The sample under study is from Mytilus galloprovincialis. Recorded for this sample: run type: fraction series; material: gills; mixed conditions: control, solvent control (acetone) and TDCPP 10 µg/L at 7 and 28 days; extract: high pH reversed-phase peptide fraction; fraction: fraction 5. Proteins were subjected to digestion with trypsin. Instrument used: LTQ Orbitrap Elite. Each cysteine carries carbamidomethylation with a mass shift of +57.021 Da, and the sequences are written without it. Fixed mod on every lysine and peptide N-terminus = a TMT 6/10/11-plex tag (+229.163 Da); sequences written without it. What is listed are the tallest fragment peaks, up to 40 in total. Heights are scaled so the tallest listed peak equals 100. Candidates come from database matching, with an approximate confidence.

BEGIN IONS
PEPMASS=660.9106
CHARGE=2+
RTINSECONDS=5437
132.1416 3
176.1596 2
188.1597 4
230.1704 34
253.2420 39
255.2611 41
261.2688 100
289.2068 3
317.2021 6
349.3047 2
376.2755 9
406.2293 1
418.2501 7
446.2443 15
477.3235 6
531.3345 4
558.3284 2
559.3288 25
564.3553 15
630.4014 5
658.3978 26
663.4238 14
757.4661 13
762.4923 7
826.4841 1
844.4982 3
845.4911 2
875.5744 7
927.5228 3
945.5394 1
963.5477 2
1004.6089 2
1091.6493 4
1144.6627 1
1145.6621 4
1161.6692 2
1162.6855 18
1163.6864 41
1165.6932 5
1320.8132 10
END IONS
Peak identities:
- 230.1704: whole tag
- 658.3978: b4
- 559.3288: b3
- 446.2443: b2
- 564.3553: y3
- 663.4238: y4
- 757.4661: b5
- 1320.8132: precursor
- 376.2755: y1
- 762.4923: y5
- 418.2501: a2
- 875.5744: y6
- 317.2021: b1
- 477.3235: y2
- 630.4014: a4
- 531.3345: a3
- 844.4982: b6
- 289.2068: a1
- 945.5394: b7
- 826.4841: b6-H2O
Likeliest peptide: SELVVSTK
Probability: 0.99
Formula: C53[13C]8H107N11[15N]2O18
Monoisotopic mass: 1319.8066 Da
Mass error: +0.0 ppm
Intensity explained: 44%
Bonds covered: 7 of 7
Protein: Uncharacterized protein (MGAL_10B014376, A0A8B6HNV5)
Location: 146-153
Species: Mytilus galloprovincialis
Precursor neutral mass: 1319.807 Da
Order not shown by the fragments: none